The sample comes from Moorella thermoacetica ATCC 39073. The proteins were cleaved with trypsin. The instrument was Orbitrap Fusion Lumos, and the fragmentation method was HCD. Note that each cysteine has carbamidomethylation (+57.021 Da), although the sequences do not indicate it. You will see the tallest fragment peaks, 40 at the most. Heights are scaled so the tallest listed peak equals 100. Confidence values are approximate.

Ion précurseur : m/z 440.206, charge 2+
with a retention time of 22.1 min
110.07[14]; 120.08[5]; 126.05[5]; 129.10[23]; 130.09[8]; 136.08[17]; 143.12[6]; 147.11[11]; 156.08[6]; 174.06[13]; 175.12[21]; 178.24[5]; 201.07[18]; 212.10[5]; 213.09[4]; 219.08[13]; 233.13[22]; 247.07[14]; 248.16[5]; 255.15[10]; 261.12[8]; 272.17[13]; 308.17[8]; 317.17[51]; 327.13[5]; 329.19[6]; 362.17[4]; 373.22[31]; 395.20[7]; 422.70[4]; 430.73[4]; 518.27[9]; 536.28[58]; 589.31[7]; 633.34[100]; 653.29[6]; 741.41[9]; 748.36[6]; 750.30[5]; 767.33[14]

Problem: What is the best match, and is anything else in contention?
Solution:
- MDPYTPR (almost certain)

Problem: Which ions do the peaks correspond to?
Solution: 175.12: y1, 272.17: y2, 373.22: y3, 536.28: y4, 633.34: y5, 317.17: y5++, 748.36: y6, 247.07: b2, 255.15: y2-NH3, 518.27: y4-H2O, 308.17: y5-H2O++, 219.08: a2, 213.09: int DP, 233.13: int PY-CO, 261.12: int PY, 362.17: int PYT, 136.08: Y immonium